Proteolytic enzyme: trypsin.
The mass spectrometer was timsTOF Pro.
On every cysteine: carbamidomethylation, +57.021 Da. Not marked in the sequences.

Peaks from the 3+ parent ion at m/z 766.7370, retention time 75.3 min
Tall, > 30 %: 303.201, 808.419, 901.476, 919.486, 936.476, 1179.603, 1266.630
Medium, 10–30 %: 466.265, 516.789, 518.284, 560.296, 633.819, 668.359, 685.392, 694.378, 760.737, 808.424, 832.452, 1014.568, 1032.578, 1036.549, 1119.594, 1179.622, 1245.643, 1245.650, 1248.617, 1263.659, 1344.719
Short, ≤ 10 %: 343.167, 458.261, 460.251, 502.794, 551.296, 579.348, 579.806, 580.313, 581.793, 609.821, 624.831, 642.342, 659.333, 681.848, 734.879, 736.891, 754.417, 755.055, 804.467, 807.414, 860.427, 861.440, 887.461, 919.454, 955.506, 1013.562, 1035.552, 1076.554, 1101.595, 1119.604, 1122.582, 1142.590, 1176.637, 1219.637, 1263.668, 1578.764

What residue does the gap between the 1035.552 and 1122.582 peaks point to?
The two peaks differ by 87.030; this matches serine (S), residue mass 87.032.

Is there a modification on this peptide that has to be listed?
No, there is none to report.

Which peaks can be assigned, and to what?
y3 303.201, y4 466.265, y5 579.348, y6 694.378, y7 808.419, y8 936.476, y9 1035.552, y9^2 518.284, y10 1122.582, y11 1179.603, y12 1266.630, y12^2 633.819, y15^2 807.414, b4 458.261, b6 685.392, b7 832.452, b8 919.486, b8^2 460.251, b9 1032.578, b9^2 516.789, b10 1119.604, b10^2 560.296, b11 1176.637, b12 1263.659, b16^2 860.427, b20^2 1076.554, y8-NH3 919.454, y11-NH3^2 581.793, y12-H2O 1248.617, y13-NH3^2 681.848, b6-NH3 668.359, b8-H2O 901.476, b9-H2O 1014.568, b10-H2O 1101.595, b10-H2O^2 551.296, b11-H2O^2 579.806, b11-NH3^2 580.313, b12-H2O 1245.650, b13-H2O 1344.719, b14-H2O^2 736.891, a7 804.467, precursor-H2O^3 760.737

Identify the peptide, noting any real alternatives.
KTDINLFSISGSVQNDLYGVK
Match confidence: very strong, 99%

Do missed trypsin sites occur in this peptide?
Uncut after K1; total 1.

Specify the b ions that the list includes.
b4, b6, b7, b8, b9, b10, b11, b12, b16 and b20.

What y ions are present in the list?
y3, y4, y5, y6, y7, y8, y9, y10, y11, y12 and y15.

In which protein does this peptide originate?
Thrombospondin type 3 repeat-containing protein (SAMN05444388_10561, A0A1M5NM96), residues 49 to 69.